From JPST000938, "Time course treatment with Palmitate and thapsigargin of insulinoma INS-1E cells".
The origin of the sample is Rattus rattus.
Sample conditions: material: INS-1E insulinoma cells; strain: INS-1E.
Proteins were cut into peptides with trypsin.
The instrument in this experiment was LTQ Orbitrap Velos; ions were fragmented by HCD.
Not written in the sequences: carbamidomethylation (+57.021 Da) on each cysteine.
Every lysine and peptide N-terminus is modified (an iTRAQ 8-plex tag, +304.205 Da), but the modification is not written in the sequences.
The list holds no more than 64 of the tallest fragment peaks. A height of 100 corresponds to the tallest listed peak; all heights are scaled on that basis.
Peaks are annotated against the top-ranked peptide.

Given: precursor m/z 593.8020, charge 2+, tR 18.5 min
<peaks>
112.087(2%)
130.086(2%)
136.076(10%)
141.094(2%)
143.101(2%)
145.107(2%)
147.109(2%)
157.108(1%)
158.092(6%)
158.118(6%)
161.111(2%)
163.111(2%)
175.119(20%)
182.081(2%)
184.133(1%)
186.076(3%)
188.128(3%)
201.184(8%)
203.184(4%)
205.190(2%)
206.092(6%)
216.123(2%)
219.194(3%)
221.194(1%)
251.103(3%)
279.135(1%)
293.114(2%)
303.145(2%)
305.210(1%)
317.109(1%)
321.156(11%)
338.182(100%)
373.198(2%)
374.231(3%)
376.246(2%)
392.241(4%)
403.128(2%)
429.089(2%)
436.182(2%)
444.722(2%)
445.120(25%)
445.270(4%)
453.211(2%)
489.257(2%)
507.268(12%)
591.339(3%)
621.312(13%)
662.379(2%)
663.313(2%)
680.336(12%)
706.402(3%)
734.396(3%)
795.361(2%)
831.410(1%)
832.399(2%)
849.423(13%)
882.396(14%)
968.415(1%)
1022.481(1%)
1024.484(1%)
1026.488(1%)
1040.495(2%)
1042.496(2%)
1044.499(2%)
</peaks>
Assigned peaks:
ion	m/z
y1 +R	175.119
y2 +Y	338.182
y3 +D	453.211
y5 +NL	680.336
y6 +D	795.361
b1 +S	392.241
b2 +D	507.268
b3 +N	621.312
b4 +L	734.396
b5 +D	849.423
y1-H2O	157.108
y1-NH3	158.092
y2-NH3	321.156
y3-NH3	436.182
y5-NH3	663.313
b2-H2O	489.257
b5-H2O	831.410
b5-NH3	832.399
a4	706.402
imm R-NH3	112.087
imm Y	136.076
tag ion	305.210
What it could be:
* SDNLDYR (0.99)
Calculated monoisotopic mass: 1185.5933 Da
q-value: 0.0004
Source protein: Oligophrenin-1 (Ophn1, P0CAX5)
Protein positions: 475-481
Observed mass: 1185.589 Da